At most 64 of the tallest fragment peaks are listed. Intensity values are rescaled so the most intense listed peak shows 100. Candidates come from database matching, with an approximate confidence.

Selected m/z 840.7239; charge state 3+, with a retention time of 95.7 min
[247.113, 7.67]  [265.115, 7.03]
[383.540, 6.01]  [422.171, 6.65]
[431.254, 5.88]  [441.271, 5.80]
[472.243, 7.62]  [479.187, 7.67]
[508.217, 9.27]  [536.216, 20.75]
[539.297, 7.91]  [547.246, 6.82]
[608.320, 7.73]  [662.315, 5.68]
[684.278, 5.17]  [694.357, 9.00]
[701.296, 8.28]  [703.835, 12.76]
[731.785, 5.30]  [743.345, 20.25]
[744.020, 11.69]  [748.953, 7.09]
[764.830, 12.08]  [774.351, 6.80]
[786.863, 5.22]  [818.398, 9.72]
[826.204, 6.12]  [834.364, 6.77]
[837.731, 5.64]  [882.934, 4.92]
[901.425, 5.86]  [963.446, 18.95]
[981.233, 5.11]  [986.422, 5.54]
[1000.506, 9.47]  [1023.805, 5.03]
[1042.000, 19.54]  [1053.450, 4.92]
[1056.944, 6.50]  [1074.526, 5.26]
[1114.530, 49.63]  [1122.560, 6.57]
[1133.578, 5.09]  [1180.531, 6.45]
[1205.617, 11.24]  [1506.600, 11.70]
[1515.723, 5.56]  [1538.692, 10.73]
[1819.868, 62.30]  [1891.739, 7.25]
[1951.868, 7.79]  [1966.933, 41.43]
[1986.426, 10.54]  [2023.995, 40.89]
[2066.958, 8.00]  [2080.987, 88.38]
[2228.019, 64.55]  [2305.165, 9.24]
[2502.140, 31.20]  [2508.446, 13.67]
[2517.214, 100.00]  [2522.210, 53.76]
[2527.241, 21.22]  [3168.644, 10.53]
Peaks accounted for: a2 = 265.115 | b3-H2O = 422.171 | b4-H2O = 479.187 | b5-H2O = 536.216 | y12-H2O 2+ = 694.357 | b6 = 701.296 | y16-H2O 2+ = 901.425 | y8 = 963.446 | b9 = 986.422 | y20 2+ = 1114.530 | y16 = 1819.868 | y17 = 1966.933 | y18 = 2023.995 | y19 = 2080.987 | y20 = 2228.019
First choice: EYFGGFGEVESIELPM[Oxidation]DNKTNK
Match confidence: fairly confident, 90%
Mods: oxidation on M16
Mass error: -1.1 ppm
Matched intensity: 43%
Source protein: Heterogeneous nuclear ribonucleoprotein D0 (HNRNPD, Q14103)
Taxon: Homo sapiens
Neutral mass: 2519.150 Da
Order taken from the database: E1-Y2, G7-V9, E10-L14, P15-K22

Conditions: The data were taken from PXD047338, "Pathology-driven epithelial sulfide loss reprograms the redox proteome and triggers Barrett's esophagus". Species of origin: Homo sapiens. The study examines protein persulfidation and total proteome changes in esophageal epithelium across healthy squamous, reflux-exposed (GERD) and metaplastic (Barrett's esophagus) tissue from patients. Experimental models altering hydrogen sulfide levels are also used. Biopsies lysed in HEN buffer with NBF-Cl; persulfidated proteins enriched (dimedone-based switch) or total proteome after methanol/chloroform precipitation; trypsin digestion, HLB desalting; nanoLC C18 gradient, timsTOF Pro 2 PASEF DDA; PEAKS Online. Recorded for this sample: material: esophageal biopsy. Digest: trypsin. The experiment used timsTOF Pro 2 as its mass spectrometer.